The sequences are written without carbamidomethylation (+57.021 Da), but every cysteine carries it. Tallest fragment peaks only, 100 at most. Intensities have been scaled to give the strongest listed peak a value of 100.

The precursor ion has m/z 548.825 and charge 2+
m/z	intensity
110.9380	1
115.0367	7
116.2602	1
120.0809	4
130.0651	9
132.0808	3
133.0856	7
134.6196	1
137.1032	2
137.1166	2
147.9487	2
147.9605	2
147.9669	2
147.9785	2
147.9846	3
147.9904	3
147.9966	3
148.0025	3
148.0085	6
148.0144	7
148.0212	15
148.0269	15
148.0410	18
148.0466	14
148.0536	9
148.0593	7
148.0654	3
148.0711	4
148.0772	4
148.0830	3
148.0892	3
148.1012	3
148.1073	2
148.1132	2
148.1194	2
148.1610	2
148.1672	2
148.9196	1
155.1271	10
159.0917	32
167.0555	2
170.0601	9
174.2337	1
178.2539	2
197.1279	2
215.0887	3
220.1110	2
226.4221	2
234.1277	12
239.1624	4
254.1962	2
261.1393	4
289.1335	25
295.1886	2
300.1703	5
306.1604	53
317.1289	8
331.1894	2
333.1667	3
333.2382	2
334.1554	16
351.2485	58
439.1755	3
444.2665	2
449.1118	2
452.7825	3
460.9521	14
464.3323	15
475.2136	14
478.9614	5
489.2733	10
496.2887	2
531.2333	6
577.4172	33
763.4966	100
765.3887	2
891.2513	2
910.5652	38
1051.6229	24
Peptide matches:
1. WFWLLPVK(+8) - 0.99
Modified residues: a heavy SILAC label on K8; Monoisotopic mass: 1095.6361 Da; Share of listed intensity explained: 52%; Protein match: HEAT repeat-containing protein 1 (HEATR1, Q9H583); Taxon: Homo sapiens
What each peak is:
ion	m/z
F immonium	120.0809
y1-H2O	137.1166
y1	155.1271
W immonium	159.0917
internal-PV	197.1279
y2	254.1962
internal-WL	300.1703
a2	306.1604
y3-H2O	333.2382
b2	334.1554
y3	351.2485
y4	464.3323
y5	577.4172
y6	763.4966
y7	910.5652

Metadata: The sample was obtained from Homo sapiens. Experimental condition: strain: Jurkat T cells with heavy-labelled Raji B cells; material: PD-1-OST affinity-purified complexes from cell lysate; extract: Strep-Tactin affinity purification. Digestion of the proteins employed trypsin. Acquisition was done on Orbitrap Fusion Lumos. Charge deconvolution was applied to those fragments whose charge was readable.